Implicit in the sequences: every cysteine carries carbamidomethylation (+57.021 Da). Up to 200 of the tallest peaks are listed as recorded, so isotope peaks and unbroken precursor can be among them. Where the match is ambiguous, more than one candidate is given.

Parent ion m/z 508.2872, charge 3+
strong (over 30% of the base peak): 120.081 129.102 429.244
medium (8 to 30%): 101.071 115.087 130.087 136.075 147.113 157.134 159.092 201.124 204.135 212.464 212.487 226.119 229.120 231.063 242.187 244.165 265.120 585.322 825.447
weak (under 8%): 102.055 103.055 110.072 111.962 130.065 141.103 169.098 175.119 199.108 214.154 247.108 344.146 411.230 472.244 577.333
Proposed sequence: LN(deam)DIKLPEGLPQGK
Est. probability: 0.98
Modifications: deamidation on N2
Intensity explained: 46%
Bonds covered: 7 of 13
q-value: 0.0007
Protein match: PhoH family protein (H16_A2270, Q0K9F4)
Location: 196-209
Neutral mass: 1521.840 Da
Interpreted peaks: y1 (147.113) | y2 (204.135) | y4 (429.244) | y8 (825.447) | b2 (229.120) | b3 (344.146) | b5 (585.322) | y1-H2O (129.102) | y1-NH3 (130.087) | a2 (201.124) | internal N(deam)DIK (472.244) | Q immonium (101.071) | E immonium (102.055)

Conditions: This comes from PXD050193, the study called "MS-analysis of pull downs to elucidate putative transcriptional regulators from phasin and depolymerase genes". The sample under study is from Cupriavidus necator H16. Sample conditions: strain: Re2058/pCB113 (derived from H16); material: promoter pull-down eluate from crude protein extract; medium: mineral salts medium with canola oil and urea; treatment: promoter DNA pull-down. The proteins were cleaved with trypsin. Measured on Q Exactive HF. Fragments with a clear isotope pattern were recalculated as singly charged ions.